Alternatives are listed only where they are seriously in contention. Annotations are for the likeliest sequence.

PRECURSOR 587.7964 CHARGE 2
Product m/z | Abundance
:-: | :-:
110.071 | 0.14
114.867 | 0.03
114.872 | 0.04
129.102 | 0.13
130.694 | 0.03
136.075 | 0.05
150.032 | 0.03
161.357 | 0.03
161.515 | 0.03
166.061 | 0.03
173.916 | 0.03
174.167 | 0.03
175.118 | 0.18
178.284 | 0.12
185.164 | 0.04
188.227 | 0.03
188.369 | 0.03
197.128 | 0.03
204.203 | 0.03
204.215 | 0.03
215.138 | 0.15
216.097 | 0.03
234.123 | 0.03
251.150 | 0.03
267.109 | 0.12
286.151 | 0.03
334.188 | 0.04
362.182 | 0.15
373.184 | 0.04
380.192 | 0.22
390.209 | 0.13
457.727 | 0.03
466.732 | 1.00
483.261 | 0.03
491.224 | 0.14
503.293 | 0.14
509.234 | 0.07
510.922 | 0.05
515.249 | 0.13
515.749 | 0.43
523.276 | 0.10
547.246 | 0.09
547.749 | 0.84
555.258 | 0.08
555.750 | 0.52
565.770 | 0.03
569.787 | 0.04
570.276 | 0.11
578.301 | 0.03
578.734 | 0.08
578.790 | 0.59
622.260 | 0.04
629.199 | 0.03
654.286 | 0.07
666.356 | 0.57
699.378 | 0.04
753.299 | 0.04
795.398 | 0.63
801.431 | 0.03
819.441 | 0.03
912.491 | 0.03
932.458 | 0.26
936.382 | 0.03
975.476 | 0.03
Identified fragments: 175.118 = y(1), 390.209 = y(3), 503.293 = y(4), 666.356 = y(5), 795.398 = y(6), 932.458 = y(7), 466.732 = y(7)^2, 523.276 = y(8)^2, 380.192 = b(3), 509.234 = b(4), 286.151 = y(2)-NH3, 373.184 = y(3)-NH3, 457.727 = y(7)-H2O^2, 362.182 = b(3)-H2O, 491.224 = b(4)-H2O, 654.286 = b(5)-H2O, 215.138 = a(2), 578.790 = prec-H2O^2, 216.097 = SQ internal, 251.150 = IH internal, 267.109 = HE internal, 110.071 = immonium H, 136.075 = immonium Y
Peptide: EIHEYLSQR, 99%
Mods: none
Molecular formula: C51H79N15O17
Calculated mass: 1173.5778 Da
Precursor error: +0.3 ppm
Explained intensity: 58%
Backbone bonds with an ion: 7 of 8
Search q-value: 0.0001
Protein: Ubiquitin carboxyl-terminal hydrolase 32 (USP32, Q8NFA0)
Location: 650-658
Protein's organism: Homo sapiens
Measured neutral mass: 1173.578 Da
Residues the ladder does not order: S7-Q8

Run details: Species of origin: Homo sapiens. The sample: strain: U2OS; material: cells; genotype: overexpression of TMEM55B-GFP; extract: GFP immunoprecipitation, gel bands. Protease: trypsin. For these measurements the instrument was Orbitrap Fusion Lumos and fragmentation was done by HCD.